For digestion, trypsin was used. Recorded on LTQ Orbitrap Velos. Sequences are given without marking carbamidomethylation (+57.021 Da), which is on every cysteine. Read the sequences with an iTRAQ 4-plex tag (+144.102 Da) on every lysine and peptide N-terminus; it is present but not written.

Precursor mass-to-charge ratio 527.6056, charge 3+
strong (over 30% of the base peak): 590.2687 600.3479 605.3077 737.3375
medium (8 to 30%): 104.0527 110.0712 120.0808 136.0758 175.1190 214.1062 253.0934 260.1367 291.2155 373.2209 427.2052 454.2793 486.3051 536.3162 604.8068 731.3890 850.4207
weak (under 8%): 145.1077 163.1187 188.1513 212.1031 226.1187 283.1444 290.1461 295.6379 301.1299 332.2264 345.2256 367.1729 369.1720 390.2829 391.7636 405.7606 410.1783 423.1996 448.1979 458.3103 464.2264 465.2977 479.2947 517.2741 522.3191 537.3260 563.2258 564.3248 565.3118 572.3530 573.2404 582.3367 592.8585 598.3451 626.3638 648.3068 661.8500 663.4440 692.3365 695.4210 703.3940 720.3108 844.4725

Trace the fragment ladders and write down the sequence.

Precursor (3+) at m/z 527.6056: neutral mass 1579.795 Da.

In the y series, reading runs from the C-terminus and begins at water plus a proton (19.018):
y1 175.1190: +156.1012 = R
y2 290.1461: +115.0271 = D
y3 427.2052: +137.0591 = H
y4 590.2687: +163.0635 = Y
y5 737.3375: +147.0688 = F
y6 850.4207: +113.0832 = L/I
How far from the last y ion to MH+? 730.38 = an unread stretch

Start at 1.007 (a proton) and follow the b series from the N-terminus:
b1 260.1367: +259.1294 = D with the terminal +144.10
b2 373.2209: +113.0842 = L/I
b3 486.3051: +113.0842 = L/I
b4 600.3479: +114.0428 = N
b5 731.3890: +131.0411 = M
b6 844.4725: +113.0835 = L/I

We match the spectrum to DIINMLFYHDR, calculated mass 1579.794 Da. Caveat: nothing in these steps tells L from I.

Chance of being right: 0.99
Explained peaks: [(600.3479, "b(4)"), (737.3375, "y(5)"), (590.2687, "y(4)"), (373.2209, "b(2)"), (486.3051, "b(3)"), (175.1190, "y(1)"), (120.0808, "imm(F)"), (731.3890, "b(5)"), (110.0712, "imm(H)"), (427.2052, "y(3)"), (260.1367, "b(1)"), (104.0527, "imm(M)"), (136.0758, "imm(Y)"), (253.0934, "internal HD"), (214.1062, "y(3)(2+)"), (850.4207, "y(6)"), (290.1461, "y(2)"), (301.1299, "internal YH"), (410.1783, "y(3)-NH3"), (572.3530, "a(4)"), (345.2256, "a(2)"), (703.3940, "a(5)"), (458.3103, "a(3)"), (295.6379, "y(4)(2+)"), (720.3108, "y(5)-NH3"), (448.1979, "internal FYH"), (145.1077, "tag ion"), (582.3367, "b(4)-H2O"), (369.1720, "y(5)(2+)"), (844.4725, "b(6)"), (573.2404, "y(4)-NH3"), (563.2258, "internal FYHD")]